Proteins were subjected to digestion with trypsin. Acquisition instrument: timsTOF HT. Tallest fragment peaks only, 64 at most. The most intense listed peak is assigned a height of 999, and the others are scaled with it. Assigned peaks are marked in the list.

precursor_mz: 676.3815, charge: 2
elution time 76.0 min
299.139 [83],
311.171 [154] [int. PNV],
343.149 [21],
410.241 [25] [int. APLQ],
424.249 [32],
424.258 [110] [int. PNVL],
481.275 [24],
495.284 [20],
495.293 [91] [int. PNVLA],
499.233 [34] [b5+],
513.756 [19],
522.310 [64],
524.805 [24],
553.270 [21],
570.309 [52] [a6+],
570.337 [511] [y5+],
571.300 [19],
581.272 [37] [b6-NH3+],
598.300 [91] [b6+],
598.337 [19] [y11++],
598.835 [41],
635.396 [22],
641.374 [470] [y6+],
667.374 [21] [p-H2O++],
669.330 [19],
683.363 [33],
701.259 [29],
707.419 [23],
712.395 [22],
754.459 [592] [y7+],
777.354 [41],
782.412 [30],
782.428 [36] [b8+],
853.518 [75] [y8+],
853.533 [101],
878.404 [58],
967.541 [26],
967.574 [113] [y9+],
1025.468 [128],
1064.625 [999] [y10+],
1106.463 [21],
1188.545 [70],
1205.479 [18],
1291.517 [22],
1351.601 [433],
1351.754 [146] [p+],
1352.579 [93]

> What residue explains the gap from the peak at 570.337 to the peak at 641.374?
The residue matching the gap of 71.037 is alanine (A), residue mass 71.037.

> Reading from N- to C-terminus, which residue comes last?
Residue: arginine (R).

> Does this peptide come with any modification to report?
Negative.

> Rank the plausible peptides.
VGMPNVLAPLQGR
Confidence: almost certain

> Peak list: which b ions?
b5, b6 and b8.

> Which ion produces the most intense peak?
mz=1064.625; ion=y10+; description=the last 10 residues (PNVLAPLQGR), charge 1+

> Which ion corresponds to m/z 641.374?
The m/z 641.374 peak is y6+, meaning the last 6 residues (APLQGR), charge 1+.

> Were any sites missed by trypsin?
Missed sites: 0.